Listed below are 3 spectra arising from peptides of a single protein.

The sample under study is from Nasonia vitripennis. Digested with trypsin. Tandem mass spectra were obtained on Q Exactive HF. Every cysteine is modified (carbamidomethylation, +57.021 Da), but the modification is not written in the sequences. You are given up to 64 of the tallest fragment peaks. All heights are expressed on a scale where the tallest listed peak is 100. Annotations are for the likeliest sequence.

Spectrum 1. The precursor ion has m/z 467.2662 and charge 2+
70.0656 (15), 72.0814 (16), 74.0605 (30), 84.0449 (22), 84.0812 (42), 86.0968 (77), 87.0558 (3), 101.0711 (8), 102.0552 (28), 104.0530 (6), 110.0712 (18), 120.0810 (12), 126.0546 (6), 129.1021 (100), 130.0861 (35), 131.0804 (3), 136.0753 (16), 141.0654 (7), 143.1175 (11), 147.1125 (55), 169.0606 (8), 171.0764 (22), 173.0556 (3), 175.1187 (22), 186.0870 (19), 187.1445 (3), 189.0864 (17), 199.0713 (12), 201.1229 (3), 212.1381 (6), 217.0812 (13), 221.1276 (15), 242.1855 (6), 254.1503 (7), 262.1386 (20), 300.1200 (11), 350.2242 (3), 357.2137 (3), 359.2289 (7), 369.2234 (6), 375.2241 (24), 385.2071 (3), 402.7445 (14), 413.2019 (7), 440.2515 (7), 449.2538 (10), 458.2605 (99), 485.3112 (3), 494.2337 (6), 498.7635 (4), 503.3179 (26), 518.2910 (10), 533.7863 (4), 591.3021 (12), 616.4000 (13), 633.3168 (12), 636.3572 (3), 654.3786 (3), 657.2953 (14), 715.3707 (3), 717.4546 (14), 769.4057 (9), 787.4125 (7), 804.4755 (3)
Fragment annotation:
y1 +K	147.1125
y2 +D	262.1386
y3 +L	375.2241
y4 +K	503.3179
y5 +L	616.4000
y6 +T	717.4546
y6^2	359.2289
y7 +S	804.4755
y7^2	402.7445
b2 +ES	217.0812
b7	787.4125
y1-H2O	129.1021
y1-NH3	130.0861
y3-H2O	357.2137
y4-H2O	485.3112
y6-H2O^2	350.2242
b2-H2O	199.0713
b3-H2O	300.1200
b4-H2O	413.2019
b6-H2O	654.3786
b7-H2O	769.4057
b7-H2O^2	385.2071
a1	102.0552
a2	189.0864
precursor-H2O^2	458.2605
LK internal	242.1855
T immonium	74.0605
E-H2O immonium	84.0449
K-NH3 immonium	84.0812
L/I immonium	86.0968
Ranked matches:
1) ESTLKLDK (confidence 99%)

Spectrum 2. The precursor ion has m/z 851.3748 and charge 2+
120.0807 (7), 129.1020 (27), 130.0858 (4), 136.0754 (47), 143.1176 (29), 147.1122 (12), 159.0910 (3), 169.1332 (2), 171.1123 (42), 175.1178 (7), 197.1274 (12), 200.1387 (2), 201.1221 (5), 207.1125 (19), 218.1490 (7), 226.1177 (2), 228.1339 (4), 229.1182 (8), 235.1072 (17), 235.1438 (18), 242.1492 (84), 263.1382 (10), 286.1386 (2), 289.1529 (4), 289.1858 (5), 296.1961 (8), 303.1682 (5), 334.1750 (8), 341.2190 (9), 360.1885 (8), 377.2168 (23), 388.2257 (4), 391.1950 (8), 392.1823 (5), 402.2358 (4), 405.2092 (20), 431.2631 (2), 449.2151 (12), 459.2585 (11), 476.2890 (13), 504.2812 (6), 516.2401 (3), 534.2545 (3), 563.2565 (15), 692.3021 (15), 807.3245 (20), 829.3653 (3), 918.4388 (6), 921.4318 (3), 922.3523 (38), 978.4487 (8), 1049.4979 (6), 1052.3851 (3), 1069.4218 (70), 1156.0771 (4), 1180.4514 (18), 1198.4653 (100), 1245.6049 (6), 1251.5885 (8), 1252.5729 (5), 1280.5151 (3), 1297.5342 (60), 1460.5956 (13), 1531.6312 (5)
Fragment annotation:
y1 +K	147.1122
y2 +A	218.1490
y3 +A	289.1858
y4 +C	449.2151
y5 +N	563.2565
y6 +E	692.3021
y7 +D	807.3245
y8 +D	922.3523
y9 +F	1069.4218
y10 +E	1198.4653
y11 +V	1297.5342
y12 +Y	1460.5956
y13 +A	1531.6312
b2 +GL	171.1123
b3 +A	242.1492
b4 +Y	405.2092
b5 +V	504.2812
y1-H2O	129.1020
y1-NH3	130.0858
y2-H2O	200.1387
y2-NH3	201.1221
y9-NH3	1052.3851
y10-H2O	1180.4514
y11-NH3	1280.5151
a2	143.1176
a4	377.2168
AY-CO internal	207.1125
VE internal	229.1182
AY internal	235.1072
YV-CO internal	235.1438
YV internal	263.1382
AYV internal	334.1750
YVE internal	392.1823
F immonium	120.0807
Y immonium	136.0754
Ranked matches:
1) GLAYVEFDDENCAAK (confidence 99%)

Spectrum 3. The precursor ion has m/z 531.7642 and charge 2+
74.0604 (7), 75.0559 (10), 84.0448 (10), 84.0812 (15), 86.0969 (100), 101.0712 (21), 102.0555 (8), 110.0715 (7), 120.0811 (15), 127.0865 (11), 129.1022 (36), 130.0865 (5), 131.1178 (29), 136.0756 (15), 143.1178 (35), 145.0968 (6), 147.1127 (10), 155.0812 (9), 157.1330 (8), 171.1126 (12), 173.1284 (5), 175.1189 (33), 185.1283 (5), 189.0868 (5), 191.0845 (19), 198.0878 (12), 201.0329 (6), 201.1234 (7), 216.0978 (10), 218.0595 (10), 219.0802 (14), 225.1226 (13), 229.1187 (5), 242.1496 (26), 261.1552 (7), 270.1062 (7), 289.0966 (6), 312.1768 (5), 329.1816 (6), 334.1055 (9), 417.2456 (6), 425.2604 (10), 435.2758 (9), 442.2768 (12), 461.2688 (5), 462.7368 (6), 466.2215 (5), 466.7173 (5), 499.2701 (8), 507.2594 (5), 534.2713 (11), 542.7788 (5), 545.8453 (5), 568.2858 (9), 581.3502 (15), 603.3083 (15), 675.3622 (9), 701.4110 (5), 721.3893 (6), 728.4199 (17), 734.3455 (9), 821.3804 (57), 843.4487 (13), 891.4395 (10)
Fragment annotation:
y1 +R	175.1189
y3 +LE	417.2456
y5 +GE	603.3083
y6 +M	734.3455
y7 +S	821.3804
b2 +LQ	242.1496
b3 +S	329.1816
y8-H2O^2	466.2215
b2-NH3	225.1226
E-H2O immonium	84.0448
L/I immonium	86.0969
Q immonium	101.0712
E immonium	102.0555
Ranked matches:
1) LQSMGELER (confidence 99%)

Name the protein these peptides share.
RRM domain-containing protein (A0A7M7G434).

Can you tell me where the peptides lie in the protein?
LQSMGELER (96-104), ESTLKLDK (618-625), GLAYVEFDDENCAAK (813-827).

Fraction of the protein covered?
In residues: 32 of 924, or 3%.